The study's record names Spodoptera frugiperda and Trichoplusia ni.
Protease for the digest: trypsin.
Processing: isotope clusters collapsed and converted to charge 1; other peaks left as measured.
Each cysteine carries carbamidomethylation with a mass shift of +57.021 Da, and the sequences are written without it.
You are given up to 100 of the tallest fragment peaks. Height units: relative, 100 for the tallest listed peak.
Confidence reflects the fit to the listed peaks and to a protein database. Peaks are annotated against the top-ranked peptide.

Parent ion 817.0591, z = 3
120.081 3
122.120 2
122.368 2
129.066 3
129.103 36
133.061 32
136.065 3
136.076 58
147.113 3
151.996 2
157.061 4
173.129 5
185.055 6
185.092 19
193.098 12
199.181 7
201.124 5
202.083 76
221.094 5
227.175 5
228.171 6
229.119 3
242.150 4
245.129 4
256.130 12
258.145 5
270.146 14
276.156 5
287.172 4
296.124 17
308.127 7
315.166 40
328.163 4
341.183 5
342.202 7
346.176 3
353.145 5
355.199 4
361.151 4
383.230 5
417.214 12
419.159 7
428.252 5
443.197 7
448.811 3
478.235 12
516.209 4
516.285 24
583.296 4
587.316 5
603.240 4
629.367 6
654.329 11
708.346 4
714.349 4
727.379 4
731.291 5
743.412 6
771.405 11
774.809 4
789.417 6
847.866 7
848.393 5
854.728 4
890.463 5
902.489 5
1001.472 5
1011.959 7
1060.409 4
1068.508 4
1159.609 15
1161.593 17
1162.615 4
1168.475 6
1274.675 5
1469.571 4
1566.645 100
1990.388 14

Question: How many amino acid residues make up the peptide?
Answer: Its length is 21 residues.

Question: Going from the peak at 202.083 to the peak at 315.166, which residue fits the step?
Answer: A gap of 113.083 fits leucine or isoleucine (L/I), residue mass 113.084.

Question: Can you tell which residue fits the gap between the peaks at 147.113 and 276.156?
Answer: That is a gap of 129.043, so it matches glutamate (E) (residue mass 129.043).

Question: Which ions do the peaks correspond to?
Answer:
147.113: y(1)
276.156: y(2)
478.235: y(4)
708.346: y(6)
1168.475: y(10)
1469.571: y(12)
1566.645: y(13)
847.866: y(14) 2+
202.083: b(2)
315.166: b(3)
428.252: b(4)
129.103: y(1)-H2O
258.145: y(2)-H2O
774.809: y(13)-H2O 2+
185.055: b(2)-NH3
287.172: a(3)
342.202: internal ILD

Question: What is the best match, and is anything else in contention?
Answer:
1. SNIILDVKPWDDETDMVAMEK, very strong, 99%

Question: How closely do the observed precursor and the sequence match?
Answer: m/z (calc) = 817.0590; error = +0.1 ppm.

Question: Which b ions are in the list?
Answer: b2, b3 and b4.

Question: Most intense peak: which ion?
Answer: The ion y(13) accounts for m/z 1566.645: the last 13 residues (PWDDETDMVAMEK), charge 1+.

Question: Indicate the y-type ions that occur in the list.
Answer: y1, y2, y4, y6, y10, y12, y13 and y14.